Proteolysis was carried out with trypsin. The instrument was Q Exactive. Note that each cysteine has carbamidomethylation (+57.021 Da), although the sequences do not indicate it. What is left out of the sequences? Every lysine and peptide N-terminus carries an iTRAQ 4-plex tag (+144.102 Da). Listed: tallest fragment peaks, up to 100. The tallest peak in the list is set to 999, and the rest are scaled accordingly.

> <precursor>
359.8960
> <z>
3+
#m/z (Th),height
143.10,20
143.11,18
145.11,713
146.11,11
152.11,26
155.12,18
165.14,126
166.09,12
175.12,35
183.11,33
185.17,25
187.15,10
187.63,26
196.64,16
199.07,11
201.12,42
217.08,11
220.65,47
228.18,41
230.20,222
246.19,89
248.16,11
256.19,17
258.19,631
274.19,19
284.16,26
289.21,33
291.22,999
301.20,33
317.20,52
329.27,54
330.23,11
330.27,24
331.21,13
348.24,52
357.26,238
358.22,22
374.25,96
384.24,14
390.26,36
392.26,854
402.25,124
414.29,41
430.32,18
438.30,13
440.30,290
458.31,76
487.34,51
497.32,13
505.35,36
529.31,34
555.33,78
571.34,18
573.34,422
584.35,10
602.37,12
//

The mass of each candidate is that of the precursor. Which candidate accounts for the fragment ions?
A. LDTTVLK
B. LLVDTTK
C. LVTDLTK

LVTDLTK, option C. Matched fragment ions of the b and y series: 3 for A, 5 for B and 9 for C.

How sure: almost certain
What each peak is: 145.11 tag ion | 146.11 y1++ | 183.11 internal-VT-H2O | 187.63 y2-H2O++ | 196.64 y2++ | 199.07 internal-TD-H2O | 201.12 internal-VT | 217.08 internal-TD | 230.20 a1+ | 258.19 b1+ | 274.19 y1-NH3+ | 291.22 y1+ | 329.27 a2+ | 357.26 b2+ | 374.25 y2-H2O+ | 392.26 y2+ | 430.32 a3+ | 440.30 b3-H2O+ | 458.31 b3+ | 487.34 y3-H2O+ | 505.35 y3+ | 555.33 b4-H2O+ | 573.34 b4+ | 602.37 y4-H2O+